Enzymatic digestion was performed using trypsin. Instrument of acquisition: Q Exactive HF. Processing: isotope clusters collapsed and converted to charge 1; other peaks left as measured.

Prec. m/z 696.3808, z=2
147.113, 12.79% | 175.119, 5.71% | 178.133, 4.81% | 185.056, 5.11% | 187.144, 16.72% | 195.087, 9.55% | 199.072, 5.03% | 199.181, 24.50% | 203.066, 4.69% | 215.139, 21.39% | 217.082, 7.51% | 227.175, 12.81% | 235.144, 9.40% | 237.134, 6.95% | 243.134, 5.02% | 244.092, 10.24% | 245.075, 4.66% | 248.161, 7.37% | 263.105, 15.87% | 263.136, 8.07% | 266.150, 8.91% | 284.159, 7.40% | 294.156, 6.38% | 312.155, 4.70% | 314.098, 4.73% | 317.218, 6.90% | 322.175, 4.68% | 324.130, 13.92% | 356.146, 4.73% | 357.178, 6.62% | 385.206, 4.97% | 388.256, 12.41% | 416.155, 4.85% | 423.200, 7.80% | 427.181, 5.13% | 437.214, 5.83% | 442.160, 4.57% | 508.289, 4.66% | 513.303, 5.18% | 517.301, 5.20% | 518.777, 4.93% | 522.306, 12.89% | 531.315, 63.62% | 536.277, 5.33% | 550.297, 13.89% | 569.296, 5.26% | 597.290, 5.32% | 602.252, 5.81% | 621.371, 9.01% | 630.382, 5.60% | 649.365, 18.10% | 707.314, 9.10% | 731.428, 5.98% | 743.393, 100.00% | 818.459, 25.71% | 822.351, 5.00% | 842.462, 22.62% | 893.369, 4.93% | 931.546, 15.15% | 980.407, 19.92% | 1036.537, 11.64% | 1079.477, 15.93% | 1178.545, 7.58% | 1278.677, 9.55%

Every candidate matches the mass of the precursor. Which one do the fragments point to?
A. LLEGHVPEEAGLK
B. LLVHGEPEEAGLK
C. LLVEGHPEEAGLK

Answer: A

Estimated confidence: confident, 99%
Peak labels: 743.393 y(7), 199.181 a(2), 842.462 y(8), 649.365 b(6), 324.130 int. EGH, 550.297 b(5), 522.306 a(5), 227.175 b(2), 147.113 y(1), 388.256 y(4), 1036.537 y(10), 1278.677 y(12), 621.371 a(6), 423.200 int. EGHV, 317.218 y(3), 294.156 int. GHV, 437.214 int. LEGH, 597.290 int. PEEAGL, 517.301 y(5), 427.181 int. PEEA, 518.777 y(10)²⁺, 356.146 int. PEE